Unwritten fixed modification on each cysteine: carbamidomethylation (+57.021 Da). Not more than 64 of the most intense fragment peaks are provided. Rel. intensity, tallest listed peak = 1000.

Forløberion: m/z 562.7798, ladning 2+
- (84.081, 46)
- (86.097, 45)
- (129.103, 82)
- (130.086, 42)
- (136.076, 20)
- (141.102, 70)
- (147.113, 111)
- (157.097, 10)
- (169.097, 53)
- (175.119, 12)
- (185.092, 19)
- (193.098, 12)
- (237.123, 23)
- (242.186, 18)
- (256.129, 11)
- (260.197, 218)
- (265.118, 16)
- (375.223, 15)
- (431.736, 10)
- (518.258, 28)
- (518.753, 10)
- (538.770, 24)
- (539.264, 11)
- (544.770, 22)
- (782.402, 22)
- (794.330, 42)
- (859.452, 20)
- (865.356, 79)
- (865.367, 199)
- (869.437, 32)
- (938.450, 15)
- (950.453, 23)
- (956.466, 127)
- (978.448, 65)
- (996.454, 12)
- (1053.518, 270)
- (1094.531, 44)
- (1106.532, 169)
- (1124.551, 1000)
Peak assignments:
mz,ion
84.081,K-NH3 immonium
86.097,L/I immonium
129.103,y1-H2O
130.086,y1-NH3
141.102,a2
147.113,y1
157.097,int. PS-CO
169.097,b2
185.092,int. PS
242.186,y2-H2O
256.129,b3
260.197,y2
518.258,y10-H2O^2
518.753,y10-NH3^2
782.402,y7
865.367,b9
869.437,y8
938.450,y9-H2O
950.453,a10
956.466,y9
978.448,b10
1053.518,y10
1124.551,precursor
Best match: APSSGSIQDLK with a sodium ion in place of a proton (+21.982 Da); the site is not settled 0.90
Measured neutral mass: 1123.545 Da

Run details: Organism: Arabidopsis thaliana. Conditions of this sample: strain: Col-0; material: root; treatment: biotin 150 µM, 1 h; extract: streptavidin pull-down of biotinylated proteins. The proteins were cleaved with trypsin. Instrument of acquisition: Q Exactive HF. Peaks come from MaxQuant's processed lists, in which most multiply charged fragments are given as 1+.